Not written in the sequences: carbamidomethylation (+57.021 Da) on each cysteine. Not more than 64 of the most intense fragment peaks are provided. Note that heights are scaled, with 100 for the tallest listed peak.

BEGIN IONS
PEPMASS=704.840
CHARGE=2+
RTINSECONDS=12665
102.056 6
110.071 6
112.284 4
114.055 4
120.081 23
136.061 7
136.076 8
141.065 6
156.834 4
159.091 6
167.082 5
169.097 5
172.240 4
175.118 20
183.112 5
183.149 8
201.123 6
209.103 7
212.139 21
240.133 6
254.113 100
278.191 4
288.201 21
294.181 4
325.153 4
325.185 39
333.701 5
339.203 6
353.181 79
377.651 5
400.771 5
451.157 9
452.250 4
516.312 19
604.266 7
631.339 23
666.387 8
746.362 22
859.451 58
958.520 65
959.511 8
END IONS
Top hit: [+42.0106]-AGT[+79.9663]VVLDDVELR
Certainty: 0.99
Calculated mass: 1407.6647 Da
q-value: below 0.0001
Source protein: DNA replication licensing factor MCM3 (MCM3, P25205)
Location: 2-13
Observed mass: 1407.665 Da
Order not fixed by the main ion series: G2-V4, V9-E10
Ions assigned: 102.056 imm E, 114.055 b1, 175.118 y1, 254.113 b3-H3PO4, 288.201 y2, 353.181 b4-H3PO4, 451.157 b4, 452.250 b5-H3PO4, 516.312 y4, 631.339 y5, 746.362 y6, 859.451 y7, 958.520 y8

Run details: Origin (species): Homo sapiens. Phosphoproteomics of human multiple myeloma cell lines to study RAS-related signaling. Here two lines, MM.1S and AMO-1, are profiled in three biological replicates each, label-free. Conditions of this sample: health: multiple myeloma; strain: AMO-1; extract: phosphopeptide enrichment (Fe3+-IMAC). The enzyme used for digestion was trypsin. Fragment spectra were generated by HCD and measured on Q Exactive Plus.